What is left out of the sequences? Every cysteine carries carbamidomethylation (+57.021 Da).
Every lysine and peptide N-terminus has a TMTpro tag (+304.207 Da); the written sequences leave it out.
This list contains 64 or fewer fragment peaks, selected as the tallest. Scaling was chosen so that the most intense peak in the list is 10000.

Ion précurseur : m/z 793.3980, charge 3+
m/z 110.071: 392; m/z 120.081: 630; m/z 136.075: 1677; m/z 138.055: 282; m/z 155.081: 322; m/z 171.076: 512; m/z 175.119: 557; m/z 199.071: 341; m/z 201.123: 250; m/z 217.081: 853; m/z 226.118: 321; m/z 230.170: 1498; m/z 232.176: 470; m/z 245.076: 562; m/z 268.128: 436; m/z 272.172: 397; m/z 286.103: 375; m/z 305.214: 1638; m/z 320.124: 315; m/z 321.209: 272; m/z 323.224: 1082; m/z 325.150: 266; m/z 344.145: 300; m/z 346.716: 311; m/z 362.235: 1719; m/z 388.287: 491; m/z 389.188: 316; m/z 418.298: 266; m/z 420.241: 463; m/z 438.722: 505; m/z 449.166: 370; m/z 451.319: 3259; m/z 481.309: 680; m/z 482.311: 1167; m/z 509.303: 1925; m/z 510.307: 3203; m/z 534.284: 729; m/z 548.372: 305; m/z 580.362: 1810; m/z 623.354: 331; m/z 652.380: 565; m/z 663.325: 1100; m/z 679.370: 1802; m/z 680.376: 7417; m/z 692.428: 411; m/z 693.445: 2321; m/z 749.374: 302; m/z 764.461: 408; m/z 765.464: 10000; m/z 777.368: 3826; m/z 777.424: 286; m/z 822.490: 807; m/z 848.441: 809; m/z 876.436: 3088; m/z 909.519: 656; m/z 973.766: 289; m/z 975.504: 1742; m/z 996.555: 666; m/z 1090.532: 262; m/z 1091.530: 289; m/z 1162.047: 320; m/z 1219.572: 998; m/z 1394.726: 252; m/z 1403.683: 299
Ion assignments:
777.37: b(4)+
451.32: y(1)+
876.44: b(5)+
693.45: y(3)+
580.36: y(2)+
975.50: b(6)+
136.08: imm(Y)
305.21: intact tag
663.33: b(3)+
1219.57: b(8)+
848.44: a(5)+
822.49: y(4)+
534.28: b(2)+
996.56: y(6)+
909.52: y(5)+
420.24: b(1)+
749.37: a(4)+
344.15: internal VN(+0.98)E
1403.68: y(9)+
1091.53: b(7)+ isotope
1090.53: b(7)+
Assignment: DNENVVN(+0.98)EYSSELEK
Confidence: confident, 99%
Alternative assignments: none in contention
PTMs: deamidation on N7
Calculated monoisotopic mass: 2377.1782 Da
Bond coverage: 14 of 14
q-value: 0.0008
Source protein: Fibrinogen beta chain (FGB, P02675)
Taxon: Homo sapiens
Measured neutral mass: 2377.172 Da

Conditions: The sample under study is from Homo sapiens. Proteins were proteolysed with trypsin. How were the spectra acquired? On Orbitrap Exploris 480, using HCD.